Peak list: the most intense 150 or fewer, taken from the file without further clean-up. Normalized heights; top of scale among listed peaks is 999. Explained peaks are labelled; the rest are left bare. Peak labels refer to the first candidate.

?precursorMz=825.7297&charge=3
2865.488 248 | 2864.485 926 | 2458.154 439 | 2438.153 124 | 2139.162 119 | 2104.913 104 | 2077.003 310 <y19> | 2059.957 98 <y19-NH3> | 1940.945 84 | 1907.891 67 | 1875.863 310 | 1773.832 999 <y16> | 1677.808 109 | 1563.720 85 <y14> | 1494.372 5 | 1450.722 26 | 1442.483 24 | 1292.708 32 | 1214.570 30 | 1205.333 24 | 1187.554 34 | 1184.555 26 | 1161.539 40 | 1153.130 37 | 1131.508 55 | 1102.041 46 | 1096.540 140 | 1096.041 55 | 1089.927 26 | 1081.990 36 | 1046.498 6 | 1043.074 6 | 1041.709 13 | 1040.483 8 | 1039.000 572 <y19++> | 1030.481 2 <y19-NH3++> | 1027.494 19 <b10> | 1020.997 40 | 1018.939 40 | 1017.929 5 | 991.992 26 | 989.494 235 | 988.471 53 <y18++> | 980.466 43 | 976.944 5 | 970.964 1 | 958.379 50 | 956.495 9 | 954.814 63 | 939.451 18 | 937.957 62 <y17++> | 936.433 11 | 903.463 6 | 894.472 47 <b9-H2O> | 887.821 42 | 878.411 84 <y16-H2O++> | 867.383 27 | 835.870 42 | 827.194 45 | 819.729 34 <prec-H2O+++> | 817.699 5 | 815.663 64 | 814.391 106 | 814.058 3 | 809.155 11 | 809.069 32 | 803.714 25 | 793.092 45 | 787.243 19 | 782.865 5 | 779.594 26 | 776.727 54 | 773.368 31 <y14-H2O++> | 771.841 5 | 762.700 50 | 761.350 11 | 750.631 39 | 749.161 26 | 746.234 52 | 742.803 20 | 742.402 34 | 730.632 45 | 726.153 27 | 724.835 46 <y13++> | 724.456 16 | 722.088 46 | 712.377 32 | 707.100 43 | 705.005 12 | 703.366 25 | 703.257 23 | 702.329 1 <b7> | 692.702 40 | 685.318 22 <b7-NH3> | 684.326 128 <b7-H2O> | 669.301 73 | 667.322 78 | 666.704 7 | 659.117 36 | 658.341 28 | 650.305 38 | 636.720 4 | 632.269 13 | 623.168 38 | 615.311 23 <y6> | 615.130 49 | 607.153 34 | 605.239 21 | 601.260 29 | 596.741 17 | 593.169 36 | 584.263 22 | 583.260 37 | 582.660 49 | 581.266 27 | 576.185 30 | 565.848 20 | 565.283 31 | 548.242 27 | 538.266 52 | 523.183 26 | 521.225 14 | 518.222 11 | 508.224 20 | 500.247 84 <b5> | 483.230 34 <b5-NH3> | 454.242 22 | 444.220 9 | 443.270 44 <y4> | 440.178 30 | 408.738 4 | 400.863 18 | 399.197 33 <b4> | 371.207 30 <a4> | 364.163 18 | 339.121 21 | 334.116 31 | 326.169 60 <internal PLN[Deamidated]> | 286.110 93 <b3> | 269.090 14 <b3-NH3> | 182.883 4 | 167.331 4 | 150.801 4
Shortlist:
1. NGNLTTTPLN[Deamidated]GVDYHYVGDAQPK	0.85
Formula: C108H163N29O38
Mass error: -1.7 ppm
Intensity explained: 34%
Backbone bonds with an ion: 9 of 22
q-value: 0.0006
Protein: SusC-like TonB-dependent receptor (Fjoh_3127, A5FF77)
Protein positions: 834-856
Precursor neutral mass: 2474.167 Da
Order not fixed by the main ion series: N1-N3, P8-L9, G11-V17, G18-D19, A20-K23

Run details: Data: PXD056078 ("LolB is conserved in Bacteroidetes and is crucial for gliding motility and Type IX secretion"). The sample was taken from Flavobacterium johnsoniae. Digestion enzyme: trypsin. Instrument for these spectra: timsTOF Pro.